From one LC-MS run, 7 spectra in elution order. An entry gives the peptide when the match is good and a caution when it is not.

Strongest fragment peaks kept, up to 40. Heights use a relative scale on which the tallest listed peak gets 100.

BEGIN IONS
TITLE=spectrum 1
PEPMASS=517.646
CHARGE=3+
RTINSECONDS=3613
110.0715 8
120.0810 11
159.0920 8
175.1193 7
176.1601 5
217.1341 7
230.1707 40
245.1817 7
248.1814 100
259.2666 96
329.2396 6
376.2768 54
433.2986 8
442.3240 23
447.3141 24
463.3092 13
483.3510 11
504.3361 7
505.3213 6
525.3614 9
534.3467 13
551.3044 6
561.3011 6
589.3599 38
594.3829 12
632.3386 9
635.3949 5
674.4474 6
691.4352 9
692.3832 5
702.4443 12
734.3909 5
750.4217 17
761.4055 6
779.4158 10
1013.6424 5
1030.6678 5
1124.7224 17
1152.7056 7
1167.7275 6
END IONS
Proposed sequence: (tmt)-VLM(ox)IVN(deam)TASK(tmt)
Chance of being right: 90%
Modified residues: a TMT 6/10/11-plex tag on the N-terminus, oxidation on M3, deamidation on N6 and a TMT 6/10/11-plex tag on K10
Theoretical neutral mass: 1549.9155 Da
Source protein: Glutathione peroxidase homolog BsaA (bsaA, P52035)
Residues: 25-34
Taxon: Bacillus subtilis
Order taken from the database: none
Peak identities: 230.1707 -> intact tag, 329.2396 -> b1, 376.2768 -> y1, 442.3240 -> b2, 463.3092 -> y2, 525.3614 -> b3-CH4SO, 534.3467 -> y3, 589.3599 -> b3, 635.3949 -> y4, 674.4474 -> a4, 702.4443 -> b4, 750.4217 -> y5

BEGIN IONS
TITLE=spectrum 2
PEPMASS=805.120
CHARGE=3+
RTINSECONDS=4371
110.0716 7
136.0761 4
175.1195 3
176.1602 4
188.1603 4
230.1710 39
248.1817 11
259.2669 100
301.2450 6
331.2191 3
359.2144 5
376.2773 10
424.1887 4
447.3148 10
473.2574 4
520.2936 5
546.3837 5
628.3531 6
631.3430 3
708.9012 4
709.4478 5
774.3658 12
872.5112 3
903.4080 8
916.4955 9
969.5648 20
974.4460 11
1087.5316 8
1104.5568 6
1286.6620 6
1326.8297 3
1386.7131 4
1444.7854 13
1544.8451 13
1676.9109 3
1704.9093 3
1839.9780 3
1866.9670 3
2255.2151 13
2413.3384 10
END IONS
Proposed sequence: (tmt)-ENWN(deam)EALK(tmt)PYYVAK(tmt)
Chance of being right: 98%
Modified residues: a TMT 6/10/11-plex tag on the N-terminus, deamidation on N4, a TMT 6/10/11-plex tag on K8 and a TMT 6/10/11-plex tag on K14
Theoretical neutral mass: 2412.3298 Da
Source protein: Uncharacterized sugar epimerase YhfK (yhfK, O07609)
Residues: 120-133
Taxon: Bacillus subtilis
Order taken from the database: W3-N4
Peak identities: 136.0761 -> immonium Y, 230.1710 -> intact tag, 331.2191 -> a1, 359.2144 -> b1, 376.2773 -> y1, 424.1887 -> int PYY, 447.3148 -> y2, 473.2574 -> b2, 546.3837 -> y3, 631.3430 -> a3, 709.4478 -> y4, 774.3658 -> b4, 872.5112 -> y5, 903.4080 -> b5, 969.5648 -> y6, 974.4460 -> b6, 1087.5316 -> b7, 1326.8297 -> y7, 1444.7854 -> b8, 1676.9109 -> a10, 1704.9093 -> b10, 2413.3384 -> prec

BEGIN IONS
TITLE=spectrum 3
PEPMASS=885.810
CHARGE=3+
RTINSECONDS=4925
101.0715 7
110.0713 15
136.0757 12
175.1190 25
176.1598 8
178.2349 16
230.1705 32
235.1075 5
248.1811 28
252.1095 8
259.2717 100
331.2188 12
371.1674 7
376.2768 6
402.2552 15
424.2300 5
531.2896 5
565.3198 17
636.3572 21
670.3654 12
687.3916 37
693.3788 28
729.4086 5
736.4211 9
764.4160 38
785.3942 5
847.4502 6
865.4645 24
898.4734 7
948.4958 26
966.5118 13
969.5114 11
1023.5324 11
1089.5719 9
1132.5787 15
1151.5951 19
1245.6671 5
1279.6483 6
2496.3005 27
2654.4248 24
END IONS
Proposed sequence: (tmt)-TAYAGATTGQQLLYALDEQVRR at M+1
Chance of being right: 99%
Modified residues: a TMT 6/10/11-plex tag on the N-terminus
Theoretical neutral mass: 2653.4027 Da
Source protein: Succinate dehydrogenase flavoprotein subunit (sdhA, P08065)
Residues: 124-145
Taxon: Bacillus subtilis
Order taken from the database: L12-D17, E18-R21
Peak identities: 101.0715 -> immonium Q, 136.0757 -> immonium Y, 175.1190 -> y1, 230.1705 -> intact tag, 235.1075 -> int AY, 331.2188 -> b1, 402.2552 -> b2, 565.3198 -> b3, 636.3572 -> b4, 670.3654 -> y5-NH3, 687.3916 -> y5, 693.3788 -> b5, 736.4211 -> a6, 764.4160 -> b6, 785.3942 -> y6-NH3, 847.4502 -> b7-H2O, 865.4645 -> b7, 898.4734 -> y7-NH3, 948.4958 -> b8-H2O, 966.5118 -> b8, 969.5114 -> y8-NH3, 1023.5324 -> b9, 1132.5787 -> y9-NH3, 1151.5951 -> b10, 1245.6671 -> y10-NH3, 1279.6483 -> b11, 2654.4248 -> prec

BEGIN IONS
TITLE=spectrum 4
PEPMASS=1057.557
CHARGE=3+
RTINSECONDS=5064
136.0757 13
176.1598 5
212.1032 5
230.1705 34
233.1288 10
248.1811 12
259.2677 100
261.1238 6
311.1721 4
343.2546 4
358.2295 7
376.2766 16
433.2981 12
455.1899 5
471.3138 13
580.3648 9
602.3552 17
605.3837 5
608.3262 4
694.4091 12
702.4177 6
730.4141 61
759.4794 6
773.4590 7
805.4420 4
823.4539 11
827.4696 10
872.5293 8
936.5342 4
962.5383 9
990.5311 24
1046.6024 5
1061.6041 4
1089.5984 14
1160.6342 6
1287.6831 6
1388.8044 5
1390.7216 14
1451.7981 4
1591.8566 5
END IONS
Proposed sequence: (tmt)-QLMQPYVAGSYVNVPDQNIENFGK(tmt) at M+1
Chance of being right: 95%
Modified residues: a TMT 6/10/11-plex tag on the N-terminus and a TMT 6/10/11-plex tag on K24
Theoretical neutral mass: 3168.6320 Da
Source protein: Uncharacterized FAD-linked oxidoreductase YvdP (yvdP, O06997)
Residues: 391-414
Taxon: Bacillus subtilis
Order taken from the database: G9-V14, P15-N18
Peak identities: 136.0757 -> immonium Y, 230.1705 -> intact tag, 233.1288 -> int PY-CO, 261.1238 -> int PY, 311.1721 -> int NVP, 358.2295 -> b1, 376.2766 -> y1, 433.2981 -> y2, 455.1899 -> int PDQN, 471.3138 -> b2, 580.3648 -> y3, 602.3552 -> b3, 694.4091 -> y4, 702.4177 -> a4, 730.4141 -> b4, 805.4420 -> y5-H2O, 823.4539 -> y5, 827.4696 -> b5, 936.5342 -> y6, 962.5383 -> a6, 990.5311 -> b6, 1061.6041 -> a7, 1089.5984 -> b7, 1160.6342 -> b8, 1390.7216 -> y10

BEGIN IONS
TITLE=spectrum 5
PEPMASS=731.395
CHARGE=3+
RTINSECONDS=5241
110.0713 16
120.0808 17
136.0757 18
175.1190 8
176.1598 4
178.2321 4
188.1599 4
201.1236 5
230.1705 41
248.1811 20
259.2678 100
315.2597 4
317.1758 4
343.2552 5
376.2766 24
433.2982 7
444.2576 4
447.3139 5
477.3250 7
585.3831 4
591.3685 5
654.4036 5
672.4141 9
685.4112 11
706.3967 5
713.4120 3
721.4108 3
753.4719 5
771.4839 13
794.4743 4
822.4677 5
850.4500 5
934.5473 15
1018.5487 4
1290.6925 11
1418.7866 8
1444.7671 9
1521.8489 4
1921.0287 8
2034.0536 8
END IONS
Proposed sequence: (tmt)-ELLSVYFIM(ox)GSN(deam)NTK(tmt) at M+1
Chance of being right: 90%
Modified residues: a TMT 6/10/11-plex tag on the N-terminus, oxidation on M9, deamidation on N12 and a TMT 6/10/11-plex tag on K15
Theoretical neutral mass: 2190.1648 Da
Source protein: Thiamine-phosphate synthase (thiE, P39594)
Residues: 11-25
Taxon: Bacillus subtilis
Order taken from the database: E1-L3, F7-M9, G10-S11
Peak identities: 120.0808 -> immonium F, 136.0757 -> immonium Y, 230.1705 -> intact tag, 376.2766 -> y1, 477.3250 -> y2, 585.3831 -> b3, 591.3685 -> y3, 654.4036 -> b4-H2O, 672.4141 -> b4, 706.3967 -> y4, 753.4719 -> b5-H2O, 771.4839 -> b5, 850.4500 -> y6, 934.5473 -> b6

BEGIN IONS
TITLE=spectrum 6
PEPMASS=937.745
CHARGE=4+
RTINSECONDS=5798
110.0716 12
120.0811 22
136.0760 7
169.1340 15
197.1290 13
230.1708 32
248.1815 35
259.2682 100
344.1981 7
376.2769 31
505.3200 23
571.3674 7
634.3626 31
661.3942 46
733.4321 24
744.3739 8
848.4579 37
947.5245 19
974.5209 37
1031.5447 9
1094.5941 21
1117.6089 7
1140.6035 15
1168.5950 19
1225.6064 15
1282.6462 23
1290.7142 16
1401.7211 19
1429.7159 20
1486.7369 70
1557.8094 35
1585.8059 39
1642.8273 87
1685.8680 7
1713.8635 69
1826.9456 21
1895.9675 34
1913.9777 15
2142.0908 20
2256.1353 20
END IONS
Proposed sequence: (tmt)-IVEIN(deam)GFNIDFYPTGHLVYIQHQDTTGVIGR at M+1
Chance of being right: 25%
Could also be: (tmt)-DIIREFAEVSGNLPDEQEM(ox)SFFDK(tmt)VK(tmt) at M+1 [5%]; (tmt)-IVEINGFN(deam)IDFYPTGHLVYIQHQDTTGVIGR at M+1 [5%]
Peak identities for the first candidate: 110.0716 -> immonium H, 120.0811 -> immonium F, 136.0760 -> immonium Y, 230.1708 -> intact tag, 571.3674 -> b3, 744.3739 -> y13++, 1117.6089 -> b8

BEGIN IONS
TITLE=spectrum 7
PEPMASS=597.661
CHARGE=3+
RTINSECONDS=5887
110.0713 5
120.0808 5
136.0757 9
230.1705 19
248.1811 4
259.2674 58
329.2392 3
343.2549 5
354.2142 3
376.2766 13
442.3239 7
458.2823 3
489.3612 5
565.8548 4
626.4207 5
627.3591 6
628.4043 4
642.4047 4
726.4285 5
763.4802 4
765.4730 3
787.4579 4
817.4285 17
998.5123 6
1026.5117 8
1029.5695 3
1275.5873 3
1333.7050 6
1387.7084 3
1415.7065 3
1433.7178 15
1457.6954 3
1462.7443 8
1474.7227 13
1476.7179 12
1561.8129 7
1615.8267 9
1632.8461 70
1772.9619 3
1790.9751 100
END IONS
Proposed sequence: (tmt)-VEQAFAEIFEK(tmt), carrying a sodium ion in place of a proton (+21.982 Da) at an undetermined site
Chance of being right: 30%
Peak identities: 120.0808 -> immonium F, 230.1705 -> intact tag, 329.2392 -> b1, 376.2766 -> y1, 458.2823 -> b2, 765.4730 -> y4, 998.5123 -> a7, 1026.5117 -> b7, 1333.7050 -> y9, 1387.7084 -> a10, 1415.7065 -> b10, 1462.7443 -> y10, 1790.9751 -> prec

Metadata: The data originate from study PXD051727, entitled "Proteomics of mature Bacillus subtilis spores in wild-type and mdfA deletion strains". This sample is of Bacillus subtilis PY79 origin. Sample details: strain: PY79; material: mature spores; extract: high pH reversed-phase peptide fraction; fraction: 5. Proteolysis was carried out with trypsin. Acquired on Orbitrap Fusion.